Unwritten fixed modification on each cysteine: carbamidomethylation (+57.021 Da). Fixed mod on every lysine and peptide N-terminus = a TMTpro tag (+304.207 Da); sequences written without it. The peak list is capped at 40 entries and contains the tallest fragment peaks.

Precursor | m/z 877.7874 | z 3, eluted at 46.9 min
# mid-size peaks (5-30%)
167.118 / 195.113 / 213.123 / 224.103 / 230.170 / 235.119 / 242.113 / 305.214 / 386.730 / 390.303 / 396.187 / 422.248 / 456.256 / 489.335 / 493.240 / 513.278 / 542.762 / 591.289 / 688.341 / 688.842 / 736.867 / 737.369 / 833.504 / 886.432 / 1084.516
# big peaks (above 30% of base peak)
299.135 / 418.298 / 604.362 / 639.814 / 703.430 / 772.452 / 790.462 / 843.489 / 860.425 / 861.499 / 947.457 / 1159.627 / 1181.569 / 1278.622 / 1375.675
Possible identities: {"LADVSAPSGGPPPPHSPYSGPPSR": 0.99}
Modified residues: only the fixed ones | Calculated mass: 2630.3414 Da | Mass error: -0.4 ppm | Intensity explained: 94% | Cleavages seen: 15 of 23 | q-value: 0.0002 | Stretches of unproven order: P7-G10, P17-S19, P21-R24
What each peak is: 604.362 b3; 861.499 b6; 1278.622 y12; 790.462 b5; 860.425 y8; 299.135 int PSGG; 843.489 b6-H2O; 1375.675 y13; 703.430 b4; 639.814 y12^2+; 1181.569 y11; 418.298 b1; 772.452 b5-H2O; 1159.627 b10; 947.457 y9; 688.842 y13^2+ isotope; 737.369 y14^2+ isotope; 688.341 y13^2+; 489.335 b2; 224.103 int PSG-H2O; 736.867 y14^2+; 396.187 int PSGGP; 235.119 int PH; 493.240 int PSGGPP; 390.303 a1; 456.256 y4; 1084.516 y10; 542.762 y10^2+; 195.113 int PP; 242.113 int PSG; 513.278 y5; 833.504 a6; 305.214 tag ion; 167.118 int PP-CO; 591.289 y11^2+

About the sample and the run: This sample is of Rattus norvegicus origin. Sample details: material: whole brain. Protease: trypsin. Acquisition details: instrument Orbitrap Fusion, fragmentation HCD.